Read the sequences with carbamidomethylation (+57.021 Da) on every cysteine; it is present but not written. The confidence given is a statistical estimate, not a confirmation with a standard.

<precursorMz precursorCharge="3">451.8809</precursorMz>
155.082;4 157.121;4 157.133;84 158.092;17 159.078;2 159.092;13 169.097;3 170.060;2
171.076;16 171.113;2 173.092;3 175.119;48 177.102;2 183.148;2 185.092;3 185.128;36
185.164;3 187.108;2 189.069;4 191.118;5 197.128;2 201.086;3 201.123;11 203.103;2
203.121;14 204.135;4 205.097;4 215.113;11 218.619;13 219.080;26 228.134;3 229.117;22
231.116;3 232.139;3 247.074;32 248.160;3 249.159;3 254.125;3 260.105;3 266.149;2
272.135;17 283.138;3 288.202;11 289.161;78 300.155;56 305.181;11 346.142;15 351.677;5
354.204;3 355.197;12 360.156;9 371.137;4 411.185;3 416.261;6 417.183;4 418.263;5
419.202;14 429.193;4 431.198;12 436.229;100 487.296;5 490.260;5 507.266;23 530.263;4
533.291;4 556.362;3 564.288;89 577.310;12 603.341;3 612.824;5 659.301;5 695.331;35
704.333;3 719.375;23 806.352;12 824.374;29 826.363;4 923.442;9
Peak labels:
- y(1), 175.119
- y(2), 232.139
- y(3), 289.161
- y(4), 436.229
- y(4)^2, 218.619
- y(5), 507.266
- y(6), 564.288
- y(7), 695.331
- y(8), 824.374
- y(9), 923.442
- b(2), 185.128
- b(3), 300.155
- b(4), 431.198
- b(5), 530.263
- b(6), 659.301
- y(1)-NH3, 158.092
- y(2)-NH3, 215.113
- y(3)-NH3, 272.135
- y(4)-NH3, 419.202
- y(8)-H2O, 806.352
- a(2), 157.133
- internal-FG-CO, 177.102
- internal-MG, 189.069
- internal-LD-CO, 201.123
- internal-MV-CO, 203.121
- internal-FG, 205.097
- internal-DM-CO, 219.080
- internal-LD, 229.117
- internal-MV, 231.116
- internal-DM, 247.074
- internal-MGA, 260.105
- internal-DMV, 346.142
- internal-LDM, 360.156
- internal-VEMG, 417.183
Best candidate: ALDMVEMGAFGGR
Confidence: 0.99
PTMs: none | Elemental formula: C57H92N16O18S2 | Monoisotopic mass: 1352.6217 Da | Bond coverage: 11 of 12 | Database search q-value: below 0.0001 | Source protein: Spermidine/putrescine import ATP-binding protein PotA (potA, Q5LMU0) | Protein positions: 131-143 | Organism: Ruegeria pomeroyi

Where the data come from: The study's record names Alteromonas macleodii and Ruegeria pomeroyi DSS-3. Sample conditions: strain: DSS-3; material: cells; medium: acetate. Protein digestion was performed with trypsin. Data were collected on Orbitrap Fusion.